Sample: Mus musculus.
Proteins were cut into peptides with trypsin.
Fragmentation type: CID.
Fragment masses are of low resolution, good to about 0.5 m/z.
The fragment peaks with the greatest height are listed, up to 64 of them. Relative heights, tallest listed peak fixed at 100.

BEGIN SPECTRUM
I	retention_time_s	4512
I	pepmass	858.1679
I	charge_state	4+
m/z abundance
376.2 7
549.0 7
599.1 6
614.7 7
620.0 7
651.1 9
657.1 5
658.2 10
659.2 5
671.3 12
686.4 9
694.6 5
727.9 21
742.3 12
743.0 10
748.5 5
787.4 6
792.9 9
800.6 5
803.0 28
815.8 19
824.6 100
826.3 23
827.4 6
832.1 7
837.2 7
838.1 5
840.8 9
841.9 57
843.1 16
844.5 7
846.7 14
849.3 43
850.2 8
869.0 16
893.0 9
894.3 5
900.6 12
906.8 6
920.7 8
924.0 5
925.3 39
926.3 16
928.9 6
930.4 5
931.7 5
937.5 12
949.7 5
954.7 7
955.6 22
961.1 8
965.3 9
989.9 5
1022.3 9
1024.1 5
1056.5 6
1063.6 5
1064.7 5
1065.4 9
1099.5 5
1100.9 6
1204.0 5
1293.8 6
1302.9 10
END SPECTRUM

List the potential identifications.
(tmt)-LGAGALNPGSYASLEDTSDK(tmt)MDGTASDDGR [99%]

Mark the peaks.
b15(2+) (815.8); b7 (826.3); b7+i (827.4); y23(3+) (869.0); y15(2+) (900.6); b17(2+) (924.0); y16(2+) (965.3); y18(2+) (1065.4); y23(2+) (1302.9)

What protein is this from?
CLIP-associating protein 2 (Clasp2, Q8BRT1), residues 401 to 430.

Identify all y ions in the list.
y15, y16, y18 and y23.

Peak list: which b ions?
b7, b15 and b17.